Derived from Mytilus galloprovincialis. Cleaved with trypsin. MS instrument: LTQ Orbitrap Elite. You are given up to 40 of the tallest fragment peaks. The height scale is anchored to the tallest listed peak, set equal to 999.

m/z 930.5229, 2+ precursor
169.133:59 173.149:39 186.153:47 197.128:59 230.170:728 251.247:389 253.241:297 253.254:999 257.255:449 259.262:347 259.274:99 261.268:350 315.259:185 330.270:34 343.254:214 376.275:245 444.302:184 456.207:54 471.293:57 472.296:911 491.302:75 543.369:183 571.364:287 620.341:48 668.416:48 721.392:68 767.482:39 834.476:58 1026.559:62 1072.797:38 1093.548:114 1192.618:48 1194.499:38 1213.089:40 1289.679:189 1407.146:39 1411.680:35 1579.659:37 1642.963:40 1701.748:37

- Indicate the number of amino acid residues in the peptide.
  Residues: 13.

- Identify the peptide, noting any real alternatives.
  {"(+229.16)-LEVPVGSN(+0.98)LTEDK(+229.16)": "highly likely"}

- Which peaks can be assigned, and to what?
  169.13 int. VP-CO, 197.13 int. VP, 230.17 tag ion, 315.26 a1+, 343.25 b1+, 376.28 y1+, 444.30 a2+, 456.21 int. PVGSN(+0.98), 472.30 b2+, 491.30 y2+, 543.37 a3+, 571.36 b3+, 620.34 y3+, 668.42 b4+, 721.39 y4+, 767.48 b5+, 834.48 y5+, 1026.56 b8+, 1093.55 y8+, 1192.62 y9+, 1289.68 y10+

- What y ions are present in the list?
  y1, y2, y3, y4, y5, y8, y9 and y10.

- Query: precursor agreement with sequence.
  That is an error of +1.0 ppm, since the calculated m/z is 930.5220.

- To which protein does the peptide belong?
  ATP-citrate synthase (MGAL_10B008351, A0A8B6DV70), residues 148 to 160.